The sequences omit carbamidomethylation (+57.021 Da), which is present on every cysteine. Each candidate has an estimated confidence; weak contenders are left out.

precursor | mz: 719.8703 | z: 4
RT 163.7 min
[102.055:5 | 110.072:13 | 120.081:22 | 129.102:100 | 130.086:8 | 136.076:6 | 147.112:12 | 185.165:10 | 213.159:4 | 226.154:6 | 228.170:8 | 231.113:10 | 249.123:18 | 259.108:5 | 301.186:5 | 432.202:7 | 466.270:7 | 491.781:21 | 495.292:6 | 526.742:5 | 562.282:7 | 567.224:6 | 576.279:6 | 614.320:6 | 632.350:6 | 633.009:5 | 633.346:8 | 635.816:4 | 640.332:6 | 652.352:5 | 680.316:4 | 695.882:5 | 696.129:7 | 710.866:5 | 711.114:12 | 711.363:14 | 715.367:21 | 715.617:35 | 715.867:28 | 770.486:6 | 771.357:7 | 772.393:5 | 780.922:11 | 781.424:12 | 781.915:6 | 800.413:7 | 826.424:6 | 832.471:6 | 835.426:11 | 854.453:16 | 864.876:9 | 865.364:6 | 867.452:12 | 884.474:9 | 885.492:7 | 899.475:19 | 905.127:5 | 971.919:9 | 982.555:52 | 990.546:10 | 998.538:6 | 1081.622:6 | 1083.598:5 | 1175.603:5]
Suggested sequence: EFGGGHIKDEVFGTVKEDVSLHGYKK (confidence 0.90)
PTMs: none
Calculated monoisotopic mass: 2875.4505 Da
Error: +0.6 ppm
Bonds covered: 11 of 25
Neutral mass: 2875.452 Da
Residues the ladder does not order: E1-F2, G3-K8, D9-V11, G13-V15, E17-D18, S20-L21, G23-K25
Fragment ions: [(129.102, "y1-H2O"), (715.617, "parent-NH3++++"), (715.867, "parent-NH3++++ M+1"), (120.081, "imm(F)"), (715.367, "parent-H2O++++"), (249.123, "a2"), (854.453, "y15++"), (110.072, "imm(H)"), (147.112, "y1"), (867.452, "y24+++"), (781.424, "y14++ M+1"), (780.922, "y14++"), (130.086, "y1-NH3"), (466.270, "y8++"), (632.350, "y5"), (832.471, "y7"), (576.279, "b11-H2O++"), (826.424, "b8"), (567.224, "b6-H2O"), (495.292, "y4"), (136.076, "imm(Y)"), (102.055, "a1"), (526.742, "b10-H2O++"), (1175.603, "y10"), (259.108, "b2-H2O"), (652.352, "y11++"), (680.316, "b7-H2O")]
Looks chimeric with: VKGDVDVSVPKVEGEMKVPDVEIKGPK, charge 4, m/z 720.40; its peaks: b2 228.170, y3 301.186, b8 800.413, y9 982.555, y10 1081.622

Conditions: Biological source: Homo sapiens. The sample: material: cell line; strain: OVCA433. The protein sample was treated with trypsin for digestion. The fragments were produced by HCD.